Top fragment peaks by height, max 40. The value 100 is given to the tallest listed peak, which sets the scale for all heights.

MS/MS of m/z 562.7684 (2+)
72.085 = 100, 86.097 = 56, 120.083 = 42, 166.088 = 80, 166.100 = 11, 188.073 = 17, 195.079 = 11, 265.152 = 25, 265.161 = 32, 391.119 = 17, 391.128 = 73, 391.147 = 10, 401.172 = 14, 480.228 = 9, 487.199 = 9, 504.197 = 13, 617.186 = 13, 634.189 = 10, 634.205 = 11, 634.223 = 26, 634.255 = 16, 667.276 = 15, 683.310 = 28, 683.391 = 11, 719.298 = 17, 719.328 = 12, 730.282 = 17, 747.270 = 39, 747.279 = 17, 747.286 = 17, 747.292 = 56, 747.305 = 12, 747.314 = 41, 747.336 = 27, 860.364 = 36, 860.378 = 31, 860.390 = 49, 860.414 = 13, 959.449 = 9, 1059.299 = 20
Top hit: NEM[Oxidation]AGDILVF (secure, 99%)
Modifications: oxidation on M3
Calculated monoisotopic mass: 1123.5220 Da
Error: +0.3 ppm
Intensity explained: 41%
Source protein: Probable ATP-dependent RNA helicase DHX40 (DHX40, Q8IX18)
Protein positions: 269-278
Protein's organism: Homo sapiens
Neutral mass: 1123.522 Da
Order taken from the database: N1-M3, A4-D6
Interpreted peaks: 86.10 immonium L/I | 120.08 immonium F | 166.09 y1 | 265.15 y2 | 391.13 b3 | 617.19 b6-NH3 | 634.21 b6 | 719.30 a7 | 730.28 b7-NH3 | 747.29 b7 | 860.38 b8 | 959.45 b9

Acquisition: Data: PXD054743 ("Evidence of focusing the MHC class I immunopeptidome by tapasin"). The sample was taken from Homo sapiens. Recorded for this sample: strain: LCL 721.220; material: B-lymphoblast cell line; genotype: HLA-B*44:05 W147A mutant with tapasin; extract: MHC class I immunoaffinity purified peptides, acid eluted; fraction: 4. The spectra come from peptides that were not subjected to protease digestion. These spectra were measured on TripleTOF 5600.